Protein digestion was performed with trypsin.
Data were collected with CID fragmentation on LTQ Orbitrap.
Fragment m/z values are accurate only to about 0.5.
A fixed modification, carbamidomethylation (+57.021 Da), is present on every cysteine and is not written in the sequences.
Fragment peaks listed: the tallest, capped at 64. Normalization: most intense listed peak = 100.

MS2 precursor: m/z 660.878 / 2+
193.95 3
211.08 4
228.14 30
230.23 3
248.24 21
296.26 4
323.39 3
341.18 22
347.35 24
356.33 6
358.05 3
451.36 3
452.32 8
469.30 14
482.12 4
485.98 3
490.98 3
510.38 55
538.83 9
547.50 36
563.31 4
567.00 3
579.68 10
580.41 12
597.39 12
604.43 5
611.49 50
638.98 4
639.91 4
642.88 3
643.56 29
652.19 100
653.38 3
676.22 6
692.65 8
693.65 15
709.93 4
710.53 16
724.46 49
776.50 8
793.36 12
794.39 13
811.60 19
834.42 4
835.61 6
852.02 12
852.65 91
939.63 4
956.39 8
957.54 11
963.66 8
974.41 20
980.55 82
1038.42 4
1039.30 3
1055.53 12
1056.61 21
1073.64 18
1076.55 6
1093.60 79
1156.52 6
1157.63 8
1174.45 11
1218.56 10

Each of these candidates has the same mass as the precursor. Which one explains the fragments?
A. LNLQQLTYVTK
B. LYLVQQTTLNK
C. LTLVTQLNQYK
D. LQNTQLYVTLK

A, i.e. LNLQQLTYVTK. Count the b and y ions that match: 20 for A, 2 for B, 3 for C and 3 for D.

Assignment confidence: high, 99%
Fragment ions:
211.08  b2-NH3
228.14  b2
230.23  y2-H2O
248.24  y2
323.39  b3-H2O
341.18  b3
347.35  y3
451.36  b4-H2O
452.32  b4-NH3
469.30  b4
490.98  y8(2+)
510.38  y4
547.50  y9(2+)
580.41  b5-NH3
597.39  b5
604.43  y10(2+)
611.49  y5
652.19  prec-H2O(2+)
710.53  b6
724.46  y6
793.36  b7-H2O
794.39  b7-NH3
811.60  b7
834.42  y7-H2O
835.61  y7-NH3
852.65  y7
957.54  b8-NH3
963.66  y8-NH3
974.41  b8
980.55  y8
1055.53  b9-H2O
1056.61  b9-NH3
1073.64  b9
1076.55  y9-NH3
1093.60  y9
1157.63  b10-NH3
1174.45  b10